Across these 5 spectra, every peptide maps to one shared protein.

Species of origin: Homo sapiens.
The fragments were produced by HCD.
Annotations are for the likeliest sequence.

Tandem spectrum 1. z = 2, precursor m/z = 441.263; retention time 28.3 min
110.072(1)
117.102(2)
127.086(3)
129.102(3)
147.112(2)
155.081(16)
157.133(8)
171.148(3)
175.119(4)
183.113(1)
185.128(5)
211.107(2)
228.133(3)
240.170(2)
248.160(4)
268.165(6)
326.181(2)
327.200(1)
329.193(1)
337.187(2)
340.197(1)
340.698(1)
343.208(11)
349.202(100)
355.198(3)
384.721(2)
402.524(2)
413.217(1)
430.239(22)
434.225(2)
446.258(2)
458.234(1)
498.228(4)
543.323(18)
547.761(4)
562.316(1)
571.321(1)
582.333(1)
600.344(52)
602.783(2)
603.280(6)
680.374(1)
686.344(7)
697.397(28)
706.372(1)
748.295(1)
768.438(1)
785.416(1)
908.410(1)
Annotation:
ion	m/z
y1 +R	175.119
y3 +PA	343.208
y4 +S	430.239
y5 +L	543.323
y6 +G	600.344
y7 +P	697.397
y7++	349.202
y8 +A	768.438
y8++	384.721
b2 +LA	185.128
y3-NH3	326.181
y4-NH3	413.217
y6-H2O	582.333
y7-NH3	680.374
y7-H2O++	340.197
a2	157.133
int(PG-CO)	127.086
int(PG)	155.081
int(PGL)	268.165
int(PGLS)	355.198
Top hit: LAPGLSPAR, probability 0.99

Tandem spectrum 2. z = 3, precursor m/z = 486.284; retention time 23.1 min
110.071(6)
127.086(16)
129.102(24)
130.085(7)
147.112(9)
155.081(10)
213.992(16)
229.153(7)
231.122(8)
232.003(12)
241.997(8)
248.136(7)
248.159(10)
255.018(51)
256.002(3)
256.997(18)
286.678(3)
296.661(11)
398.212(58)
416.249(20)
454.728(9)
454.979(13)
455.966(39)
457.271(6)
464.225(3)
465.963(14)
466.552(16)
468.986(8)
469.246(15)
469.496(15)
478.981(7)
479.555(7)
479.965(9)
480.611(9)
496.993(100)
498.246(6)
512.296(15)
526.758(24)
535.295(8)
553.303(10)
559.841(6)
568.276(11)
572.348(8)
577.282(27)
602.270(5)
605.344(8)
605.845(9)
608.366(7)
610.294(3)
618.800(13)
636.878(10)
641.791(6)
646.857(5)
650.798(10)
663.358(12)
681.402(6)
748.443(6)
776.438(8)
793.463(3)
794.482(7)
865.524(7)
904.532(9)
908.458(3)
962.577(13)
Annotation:
ion	m/z
y1 +K	147.112
y2 +T	248.159
y4 +PA	416.249
y5 +H	553.303
y6 +K	681.402
y7 +L	794.482
y8 +A	865.524
y9 +P	962.577
b4	398.212
b5++ +P	248.136
b6++ +P	296.661
b7 +A	663.358
b8 +L	776.438
b9 +K	904.532
b12++ +HPA	605.344
y1-H2O	129.102
y1-NH3	130.085
y5-H2O	535.295
b10-H2O++	512.296
b13-H2O++	646.857
a8	748.443
prec-NH3+++	480.611
imm(H)	110.071
b12++ iso1	605.845
Top hit: RSPGPPALKHPATK, probability 0.99

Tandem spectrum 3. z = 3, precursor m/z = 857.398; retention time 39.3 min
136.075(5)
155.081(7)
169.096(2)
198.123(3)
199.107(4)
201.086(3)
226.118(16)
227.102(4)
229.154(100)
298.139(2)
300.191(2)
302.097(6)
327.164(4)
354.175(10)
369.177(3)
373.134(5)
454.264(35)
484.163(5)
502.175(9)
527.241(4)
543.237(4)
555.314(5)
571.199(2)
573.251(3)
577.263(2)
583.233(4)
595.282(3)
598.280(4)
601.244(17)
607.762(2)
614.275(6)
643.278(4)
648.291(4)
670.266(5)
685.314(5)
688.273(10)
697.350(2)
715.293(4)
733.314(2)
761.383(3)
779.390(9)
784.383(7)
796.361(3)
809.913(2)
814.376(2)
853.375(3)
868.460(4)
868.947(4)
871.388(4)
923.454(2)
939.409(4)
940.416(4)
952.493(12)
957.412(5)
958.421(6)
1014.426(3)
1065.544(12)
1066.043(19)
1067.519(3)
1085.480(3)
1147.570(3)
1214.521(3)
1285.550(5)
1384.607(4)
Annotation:
ion	m/z
y2 +PL	229.154
y3 +A	300.191
y5 +PG	454.264
y6 +T	555.314
b3 +N(deam)GE	302.097
b4 +A	373.134
b5 +E	502.175
b6 +V	601.244
b7 +S	688.273
b10 +PTA	957.412
b11 +G	1014.426
b12 +A	1085.480
b13 +E	1214.521
b14 +A	1285.550
b15 +V	1384.607
b5-H2O	484.163
b6-H2O	583.233
b7-H2O	670.266
b10-H2O	939.409
a6	573.251
int(PG)	155.081
int(AP)	169.096
int(PT)	199.107
int(EA)	201.086
int(PGA)	226.118
int(PTAG)	327.164
int(PTAGAE)	527.241
b10-H2O iso1	940.416
Top hit: N(deam)GEAEVSPTAGAEAVSGGGSGTGATPGAPL, probability 0.99

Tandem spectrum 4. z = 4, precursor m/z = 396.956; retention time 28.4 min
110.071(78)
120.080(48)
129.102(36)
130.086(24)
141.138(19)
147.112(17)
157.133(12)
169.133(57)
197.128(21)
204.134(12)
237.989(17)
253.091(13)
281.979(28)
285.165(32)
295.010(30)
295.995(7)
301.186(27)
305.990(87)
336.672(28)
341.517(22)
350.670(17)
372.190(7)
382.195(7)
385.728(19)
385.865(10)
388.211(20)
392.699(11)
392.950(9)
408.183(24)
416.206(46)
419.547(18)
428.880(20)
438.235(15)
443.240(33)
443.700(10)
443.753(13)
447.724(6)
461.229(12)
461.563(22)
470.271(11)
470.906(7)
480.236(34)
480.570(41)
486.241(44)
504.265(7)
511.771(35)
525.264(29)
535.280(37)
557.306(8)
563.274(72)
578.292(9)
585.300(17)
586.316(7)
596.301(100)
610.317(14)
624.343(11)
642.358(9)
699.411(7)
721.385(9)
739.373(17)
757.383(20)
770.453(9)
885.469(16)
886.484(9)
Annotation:
ion	m/z
y1 +K	147.112
y2 +G	204.134
y3 +P	301.186
y6 +LRE	699.411
y7 +A	770.453
y7++	385.728
y8 +D	885.469
y8++	443.240
y9++ +H	511.771
y9+++	341.517
y10++ +F	585.300
b2 +RQ	285.165
b3 +M	416.206
b4 +F	563.274
b5++ +H	350.670
b6++ +D	408.183
b7++ +A	443.700
b9++ +LR	578.292
b9+++	385.865
b10+++ +E	428.880
b11+++ +P	461.229
b12+++ +G	480.236
y1-H2O	129.102
y1-NH3	130.086
a3	388.211
a4	535.280
prec-NH3++++	392.699
int(HD)	253.091
int(ALRE)	470.271
imm(H)	110.071
imm(F)	120.080
prec-NH3++++ iso1	392.950
b12+++ iso1	480.570
Top hit: RQMFHDALREPGK, probability 0.99

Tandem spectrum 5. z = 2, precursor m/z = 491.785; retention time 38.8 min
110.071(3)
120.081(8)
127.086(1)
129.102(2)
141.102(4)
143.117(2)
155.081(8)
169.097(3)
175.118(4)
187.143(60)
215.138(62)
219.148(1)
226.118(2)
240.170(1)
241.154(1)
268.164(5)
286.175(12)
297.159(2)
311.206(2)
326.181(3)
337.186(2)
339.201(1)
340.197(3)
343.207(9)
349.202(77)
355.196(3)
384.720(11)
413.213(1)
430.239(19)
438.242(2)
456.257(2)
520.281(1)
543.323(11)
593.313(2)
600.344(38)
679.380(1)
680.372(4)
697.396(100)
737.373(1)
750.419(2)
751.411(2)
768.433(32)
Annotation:
ion	m/z
y1 +R	175.118
y3 +PA	343.207
y4 +S	430.239
y5 +L	543.323
y6 +G	600.344
y7 +P	697.396
y7++	349.202
y8 +A	768.433
y8++	384.720
b2 +TL	215.138
b3 +A	286.175
y3-NH3	326.181
y4-NH3	413.213
y7-H2O	679.380
y7-NH3	680.372
y7-H2O++	340.197
y8-H2O	750.419
y8-NH3	751.411
b3-H2O	268.164
a2	187.143
int(PG-CO)	127.086
int(AP-CO)	141.102
int(PG)	155.081
int(AP)	169.097
int(APG)	226.118
int(LAPG)	339.201
int(PGLS)	355.196
Top hit: TLAPGLSPAR, probability 0.99

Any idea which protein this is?
Interferon regulatory factor 2-binding protein 1 (IRF2BP1, Q8IU81).

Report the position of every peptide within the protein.
RSPGPPALKHPATK (65-78), TLAPGLSPAR (180-189), LAPGLSPAR (181-189), RQMFHDALREPGK (294-306), NGEAEVSPTAGAEAVSGGGSGTGATPGAPL (472-501).

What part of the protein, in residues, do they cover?
They cover 67 of 584 residues (11%).